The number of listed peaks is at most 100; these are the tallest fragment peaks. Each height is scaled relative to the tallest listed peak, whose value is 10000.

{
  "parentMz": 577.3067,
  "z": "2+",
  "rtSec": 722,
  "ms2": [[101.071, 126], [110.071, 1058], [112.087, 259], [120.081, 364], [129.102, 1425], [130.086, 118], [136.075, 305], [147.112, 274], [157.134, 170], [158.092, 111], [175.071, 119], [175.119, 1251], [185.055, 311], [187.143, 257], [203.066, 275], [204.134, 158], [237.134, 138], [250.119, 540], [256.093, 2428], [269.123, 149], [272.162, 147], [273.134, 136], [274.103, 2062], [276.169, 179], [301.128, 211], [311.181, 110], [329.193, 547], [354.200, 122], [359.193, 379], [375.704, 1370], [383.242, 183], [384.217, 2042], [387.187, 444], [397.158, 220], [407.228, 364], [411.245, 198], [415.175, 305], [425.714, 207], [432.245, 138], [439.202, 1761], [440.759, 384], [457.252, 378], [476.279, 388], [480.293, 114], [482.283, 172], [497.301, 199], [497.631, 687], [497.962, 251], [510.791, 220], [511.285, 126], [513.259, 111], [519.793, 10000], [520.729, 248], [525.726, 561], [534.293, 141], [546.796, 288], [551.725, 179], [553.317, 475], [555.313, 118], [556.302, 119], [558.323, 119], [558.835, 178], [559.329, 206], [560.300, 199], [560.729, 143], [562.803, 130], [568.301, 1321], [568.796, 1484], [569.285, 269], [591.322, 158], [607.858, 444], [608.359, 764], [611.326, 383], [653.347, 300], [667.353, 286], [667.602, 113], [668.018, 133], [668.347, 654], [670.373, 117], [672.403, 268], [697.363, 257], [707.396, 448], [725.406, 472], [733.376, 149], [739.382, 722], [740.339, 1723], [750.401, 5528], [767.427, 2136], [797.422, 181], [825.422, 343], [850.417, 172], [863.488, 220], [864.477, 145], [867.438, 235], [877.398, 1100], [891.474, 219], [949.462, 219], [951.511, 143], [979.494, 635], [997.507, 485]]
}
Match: DSAIPGRQPGR
Estimated probability: 0.99
PTMs: none
Formula: C47H80N18O16
Precursor mass error: -1.0 ppm
Cleavages seen: 8 of 10
Organism: Akkermansia muciniphila
Measured neutral mass: 1152.599 Da
Matched peaks: 175.119: y1, 329.193: y3, 457.252: y4, 670.373: y6, 767.427: y7, 384.217: y7 2+, 440.759: y8 2+, 476.279: y9 2+, 519.793: y10 2+, 203.066: b2, 274.103: b3, 387.187: b4, 697.363: b7, 825.422: b8, 979.494: b10, 158.092: y1-NH3, 311.181: y3-H2O, 653.347: y6-NH3, 750.401: y7-NH3, 375.704: y7-NH3 2+, 863.488: y8-NH3, 432.245: y8-NH3 2+, 510.791: y10-H2O 2+, 511.285: y10-NH3 2+, 185.055: b2-H2O, 256.093: b3-H2O, 175.071: a2, 359.193: a4, 797.422: a8, 568.301: precursor-H2O 2+, 568.796: precursor-NH3 2+, 272.162: SAI internal, 101.071: imm(Q), 112.087: imm(R-NH3)

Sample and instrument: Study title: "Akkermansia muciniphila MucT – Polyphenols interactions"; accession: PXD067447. Organism(s): Akkermansia muciniphila ATCC BAA-835. Conditions of this sample: strain: MucT (ATCC BAA-835); material: cells; medium: basal medium; treatment: vehicle control; time: 12 h. The proteins were cleaved with trypsin. MS/MS on Orbitrap Exploris 480, fragmentation by HCD.